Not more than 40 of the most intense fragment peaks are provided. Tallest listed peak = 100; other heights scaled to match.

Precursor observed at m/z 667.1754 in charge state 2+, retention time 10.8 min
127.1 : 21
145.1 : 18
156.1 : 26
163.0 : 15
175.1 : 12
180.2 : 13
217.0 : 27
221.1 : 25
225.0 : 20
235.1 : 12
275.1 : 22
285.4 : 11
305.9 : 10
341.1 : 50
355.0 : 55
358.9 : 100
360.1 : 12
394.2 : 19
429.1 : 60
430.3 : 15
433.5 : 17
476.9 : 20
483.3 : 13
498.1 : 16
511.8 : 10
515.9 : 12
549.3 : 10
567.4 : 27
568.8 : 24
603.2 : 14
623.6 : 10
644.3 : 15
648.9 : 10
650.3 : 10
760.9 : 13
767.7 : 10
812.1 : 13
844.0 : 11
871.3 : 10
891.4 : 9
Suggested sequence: no reliable match
Precursor neutral mass: 1332.336 Da

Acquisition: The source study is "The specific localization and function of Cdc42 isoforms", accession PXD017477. Origin (species): Homo sapiens. The sample: strain: HEK; material: cell lysate; extract: GFP-Trap immunoprecipitation, on-bead trypsin/LysC digest; time: 2 days after transfection. Cleavage enzyme: trypsin. Instrument used: Orbitrap Fusion. Fragmentation used: HCD. Fragment tolerance: 0.5 m/z.